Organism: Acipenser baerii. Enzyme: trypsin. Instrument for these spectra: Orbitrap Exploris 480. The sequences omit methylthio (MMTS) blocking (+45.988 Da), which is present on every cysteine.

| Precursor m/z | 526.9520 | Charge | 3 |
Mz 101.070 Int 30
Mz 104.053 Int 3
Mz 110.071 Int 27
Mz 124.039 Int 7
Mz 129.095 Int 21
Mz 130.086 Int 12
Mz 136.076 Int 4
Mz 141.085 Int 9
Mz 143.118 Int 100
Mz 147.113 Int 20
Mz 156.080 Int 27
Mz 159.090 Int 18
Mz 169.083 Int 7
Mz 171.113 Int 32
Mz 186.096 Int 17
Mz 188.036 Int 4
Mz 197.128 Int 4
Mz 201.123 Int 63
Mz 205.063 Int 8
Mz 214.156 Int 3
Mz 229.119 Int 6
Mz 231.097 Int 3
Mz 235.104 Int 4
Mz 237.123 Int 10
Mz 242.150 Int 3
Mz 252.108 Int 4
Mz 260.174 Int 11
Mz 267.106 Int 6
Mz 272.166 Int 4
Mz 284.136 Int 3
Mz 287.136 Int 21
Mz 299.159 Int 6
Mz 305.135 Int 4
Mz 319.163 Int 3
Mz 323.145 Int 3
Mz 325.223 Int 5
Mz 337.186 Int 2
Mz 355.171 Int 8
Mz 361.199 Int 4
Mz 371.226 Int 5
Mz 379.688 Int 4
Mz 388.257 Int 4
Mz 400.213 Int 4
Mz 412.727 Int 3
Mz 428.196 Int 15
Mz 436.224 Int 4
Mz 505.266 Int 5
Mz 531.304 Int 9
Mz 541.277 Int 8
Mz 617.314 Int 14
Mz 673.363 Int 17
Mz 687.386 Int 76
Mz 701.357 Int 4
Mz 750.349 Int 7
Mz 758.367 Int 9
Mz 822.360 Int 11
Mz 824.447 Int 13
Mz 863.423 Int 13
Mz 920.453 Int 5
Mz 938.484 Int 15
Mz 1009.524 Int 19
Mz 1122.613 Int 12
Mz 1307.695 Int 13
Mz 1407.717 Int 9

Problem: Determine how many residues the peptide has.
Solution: Peptide length = 15 residues.

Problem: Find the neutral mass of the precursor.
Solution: Applying (m/z − 1.00728) × 3 yields 1577.834 Da.

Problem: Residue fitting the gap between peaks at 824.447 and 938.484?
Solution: The spacing of 114.037 matches asparagine (N), whose residue mass is 114.043.

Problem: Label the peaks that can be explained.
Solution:
y1 147.113
y3 388.257
y6 687.386
y7 824.447
y7++ 412.727
y8 938.484
y9 1009.524
y9++ 505.266
y10 1122.613
y12 1307.695
b2 171.113
b3 272.166
y1-NH3 130.086
y3-NH3 371.226
a2 143.118
internal VT 201.123
internal QL-CO 214.156
internal QL 242.150
internal NH 252.108
internal TGQ 287.136
internal ANH 323.145
internal PAMQ 428.196
internal PAMQI 541.277
Q immonium 101.070
M immonium 104.053
H immonium 110.071

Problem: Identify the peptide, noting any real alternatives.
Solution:
1) AVTGQLANHPAMQIK 99%

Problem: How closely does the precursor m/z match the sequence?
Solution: The error is -0.4 ppm relative to the theoretical m/z of 526.9522.